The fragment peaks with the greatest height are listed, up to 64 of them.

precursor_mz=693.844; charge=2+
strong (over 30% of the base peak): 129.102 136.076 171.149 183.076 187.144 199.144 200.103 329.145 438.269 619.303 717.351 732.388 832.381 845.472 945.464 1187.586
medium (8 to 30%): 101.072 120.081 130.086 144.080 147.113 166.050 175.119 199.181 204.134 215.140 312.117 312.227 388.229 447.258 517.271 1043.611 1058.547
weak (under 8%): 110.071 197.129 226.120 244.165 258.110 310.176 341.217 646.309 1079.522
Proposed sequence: AQEILDAEEAAAR
Chance of being right: 99%
Not ruled out: none in contention
Calculated monoisotopic mass: 1385.6787 Da; Intensity explained: 44%; Cleavages seen: 9 of 12; Order not fixed by the main ion series: A1-Q2
Matched peaks:
* 101.072 = immonium Q
* 175.119 = y1
* 183.076 = b2-NH3
* 200.103 = b2
* 258.110 = int. QE
* 312.117 = b3-NH3
* 329.145 = b3
* 388.229 = y4
* 517.271 = y5
* 646.309 = y6
* 717.351 = y7
* 832.381 = y8
* 945.464 = y9
* 1058.547 = y10
* 1187.586 = y11

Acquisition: Sample organism: Arabidopsis thaliana. Recorded for this sample: strain: Col-0; material: roots; treatment: naphthyl acetic acid; dose: 5 µM; time: 3 days after treatment (17 days growth); medium: 0.3x Murashige and Skoog, 1% sucrose, liquid; extract: anti-GFP co-immunoprecipitation of crosslinked microsomes. Protease for the digest: trypsin. Acquisition instrument: Q Exactive.